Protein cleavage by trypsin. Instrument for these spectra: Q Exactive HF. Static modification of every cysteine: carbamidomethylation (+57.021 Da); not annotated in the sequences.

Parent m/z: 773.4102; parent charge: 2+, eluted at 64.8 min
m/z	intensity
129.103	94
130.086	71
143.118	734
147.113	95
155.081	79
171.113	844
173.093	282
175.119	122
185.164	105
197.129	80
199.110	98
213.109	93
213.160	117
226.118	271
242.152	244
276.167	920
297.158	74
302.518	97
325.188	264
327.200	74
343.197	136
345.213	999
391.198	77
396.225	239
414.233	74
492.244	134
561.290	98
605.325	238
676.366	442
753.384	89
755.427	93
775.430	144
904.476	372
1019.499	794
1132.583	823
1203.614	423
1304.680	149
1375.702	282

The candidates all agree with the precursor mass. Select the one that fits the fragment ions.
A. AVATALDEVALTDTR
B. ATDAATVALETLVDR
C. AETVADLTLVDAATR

Candidate A. For the b and y ions, the match counts are 17 for A, 2 for B and 2 for C.

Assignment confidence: 99%
Peak identities: 175.119 = y_1+, 276.167 = y_2+, 391.198 = y_3+, 492.244 = y_4+, 605.325 = y_5+, 676.366 = y_6+, 775.430 = y_7+, 904.476 = y_8+, 1019.499 = y_9+, 1132.583 = y_10+, 1203.614 = y_11+, 1304.680 = y_12+, 1375.702 = y_13+, 171.113 = b_2+, 242.152 = b_3+, 343.197 = b_4+, 414.233 = b_5+, 325.188 = b_4-H2O+, 396.225 = b_5-H2O+, 753.384 = b_8-H2O+, 143.118 = a_2+, 155.081 = int(AT-H2O), 173.093 = int(AT)